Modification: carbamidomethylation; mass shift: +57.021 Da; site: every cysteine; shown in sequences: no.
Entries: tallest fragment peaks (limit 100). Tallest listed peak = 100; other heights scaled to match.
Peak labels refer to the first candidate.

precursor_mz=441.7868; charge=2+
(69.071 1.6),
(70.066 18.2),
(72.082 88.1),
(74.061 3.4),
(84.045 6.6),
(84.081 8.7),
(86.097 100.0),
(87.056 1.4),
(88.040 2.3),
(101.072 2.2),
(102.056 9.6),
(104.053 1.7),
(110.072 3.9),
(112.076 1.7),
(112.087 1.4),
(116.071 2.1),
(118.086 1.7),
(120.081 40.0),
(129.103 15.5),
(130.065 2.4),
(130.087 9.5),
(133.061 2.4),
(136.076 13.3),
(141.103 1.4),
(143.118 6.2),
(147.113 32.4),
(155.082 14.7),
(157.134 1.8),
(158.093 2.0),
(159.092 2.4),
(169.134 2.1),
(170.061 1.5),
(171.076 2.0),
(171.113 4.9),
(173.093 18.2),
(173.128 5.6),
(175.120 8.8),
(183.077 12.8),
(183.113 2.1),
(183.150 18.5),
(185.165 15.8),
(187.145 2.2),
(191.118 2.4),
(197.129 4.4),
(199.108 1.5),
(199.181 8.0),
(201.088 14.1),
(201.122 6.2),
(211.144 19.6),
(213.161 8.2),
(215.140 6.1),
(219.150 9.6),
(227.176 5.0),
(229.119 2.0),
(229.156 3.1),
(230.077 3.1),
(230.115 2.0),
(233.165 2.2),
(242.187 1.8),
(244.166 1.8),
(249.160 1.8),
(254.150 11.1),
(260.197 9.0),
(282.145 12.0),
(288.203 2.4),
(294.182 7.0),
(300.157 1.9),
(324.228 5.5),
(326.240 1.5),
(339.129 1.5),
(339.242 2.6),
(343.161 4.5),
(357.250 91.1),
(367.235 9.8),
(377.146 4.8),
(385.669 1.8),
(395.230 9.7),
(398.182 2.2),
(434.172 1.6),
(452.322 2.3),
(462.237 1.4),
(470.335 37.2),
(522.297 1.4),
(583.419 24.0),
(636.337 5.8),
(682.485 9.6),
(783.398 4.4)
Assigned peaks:
- 70.07: P immonium
- 72.08: V immonium
- 84.05: E-H2O immonium
- 84.08: K-NH3 immonium
- 86.10: L/I immonium
- 102.06: a1
- 129.10: y1-H2O
- 130.09: y1-NH3
- 143.12: internal AV-CO
- 147.11: y1
- 171.11: internal AV
- 173.09: a2
- 183.08: b2-H2O
- 183.15: internal LP-CO
- 185.17: internal VL-CO
- 199.18: internal LL-CO
- 201.09: b2
- 211.14: internal LP
- 213.16: internal VL
- 227.18: internal LL
- 242.19: y2-H2O
- 260.20: y2
- 282.15: b3-H2O
- 300.16: b3
- 324.23: internal LLP
- 339.24: y3-H2O
- 357.25: y3
- 395.23: b4-H2O
- 452.32: y4-H2O
- 470.34: y4
- 583.42: y5
- 682.49: y6
Plausible peptides:
1. EAVLLPIK (almost certain)
PTMs: none
Chemical formula: C42H75N9O11
Calculated monoisotopic mass: 881.5586 Da
Precursor error: +0.5 ppm
Share of listed intensity explained: 73%
Bond coverage: 6 of 7
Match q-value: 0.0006
Species: Sordaria macrospora
Order taken from the database: E1-A2

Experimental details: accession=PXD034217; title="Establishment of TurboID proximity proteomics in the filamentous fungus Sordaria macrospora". Taxon: Sordaria macrospora. Experimental condition: material: mycelium; medium: Sordaria Westergaard's medium with 50 nM biotin and 40 mg/L arginine; time: 4 days growth; treatment: biotin boost 10 µM, 30 min; extract: biotin affinity purification (Strep-Tactin). Proteolytic enzyme: trypsin. Recorded on Q Exactive HF. Note that fragments of known charge are reported as if singly charged.